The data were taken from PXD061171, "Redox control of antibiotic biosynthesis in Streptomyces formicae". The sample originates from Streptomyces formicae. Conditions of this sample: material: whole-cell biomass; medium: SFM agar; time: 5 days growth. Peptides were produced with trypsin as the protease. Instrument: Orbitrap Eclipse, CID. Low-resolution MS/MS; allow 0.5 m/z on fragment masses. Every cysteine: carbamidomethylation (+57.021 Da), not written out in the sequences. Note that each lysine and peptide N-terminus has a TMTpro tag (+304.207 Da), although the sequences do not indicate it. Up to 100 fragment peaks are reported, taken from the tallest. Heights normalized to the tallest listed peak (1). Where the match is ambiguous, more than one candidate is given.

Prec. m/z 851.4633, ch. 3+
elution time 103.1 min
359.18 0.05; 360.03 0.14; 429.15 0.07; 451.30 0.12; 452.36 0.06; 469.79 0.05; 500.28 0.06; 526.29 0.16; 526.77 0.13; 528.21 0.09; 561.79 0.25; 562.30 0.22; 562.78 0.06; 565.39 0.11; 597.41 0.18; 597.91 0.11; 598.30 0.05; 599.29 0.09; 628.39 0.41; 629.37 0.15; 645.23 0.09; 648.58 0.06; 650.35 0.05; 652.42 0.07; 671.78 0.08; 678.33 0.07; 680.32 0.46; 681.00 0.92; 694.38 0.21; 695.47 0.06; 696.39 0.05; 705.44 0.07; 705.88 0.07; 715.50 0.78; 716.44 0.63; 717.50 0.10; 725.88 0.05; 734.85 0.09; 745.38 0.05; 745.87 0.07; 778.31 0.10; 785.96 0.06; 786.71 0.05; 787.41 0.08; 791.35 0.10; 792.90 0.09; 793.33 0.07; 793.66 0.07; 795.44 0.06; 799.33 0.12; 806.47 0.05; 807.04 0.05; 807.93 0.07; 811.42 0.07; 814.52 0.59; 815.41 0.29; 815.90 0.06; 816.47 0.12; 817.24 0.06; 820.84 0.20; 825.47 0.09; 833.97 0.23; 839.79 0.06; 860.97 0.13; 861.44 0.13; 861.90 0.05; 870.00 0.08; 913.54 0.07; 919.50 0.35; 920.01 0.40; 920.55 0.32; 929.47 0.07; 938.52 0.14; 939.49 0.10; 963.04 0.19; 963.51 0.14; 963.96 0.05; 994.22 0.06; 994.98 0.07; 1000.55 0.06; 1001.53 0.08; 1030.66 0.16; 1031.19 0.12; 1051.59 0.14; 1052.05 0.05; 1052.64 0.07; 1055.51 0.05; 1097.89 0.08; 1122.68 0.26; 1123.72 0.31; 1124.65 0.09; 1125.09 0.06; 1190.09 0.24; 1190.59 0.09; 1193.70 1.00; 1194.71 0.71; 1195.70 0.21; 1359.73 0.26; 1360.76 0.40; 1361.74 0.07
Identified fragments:
359.18	y3 +AIR
628.39	y6 +PAT
715.50	y7 +S
814.52	y8 +V
913.54	y9 +V
1000.55	y10 +S
1359.73	y13 +PM[+15.9949]D
680.32	y13++
807.93	y16++ +LAA
694.38	b3 +FEL
791.35	b4 +P
938.52	b5 +F
1122.68	b7 +LA
1193.70	b8 +A
870.00	b13++
919.50	b14++ +V
963.04	b15++ +S
811.42	b12-H2O++
860.97	b13-H2O++
629.37	y6 isotope
695.47	b3 isotope
815.41	y8 isotope
939.49	b5 isotope
1194.71	b8 isotope
ID: FELPFLAAPM[+15.9949]DSVVSPATAIR [0.99]
Molecular formula: C111[13C]7H187N25[15N]2O33S; Theoretical neutral mass: 2551.3681 Da; Precursor mass error: -0.0 ppm; Explained intensity: 41%; Bonds covered: 11 of 20; Protein match: Inosine-5'-monophosphate dehydrogenase (KY5_4859, A0A291QED8); Residues: 62-82; Protein's organism: Streptomyces formicae; Stretches of unproven order: F1-L3, L6-A7, P9-D11, P16-T18, A19-R21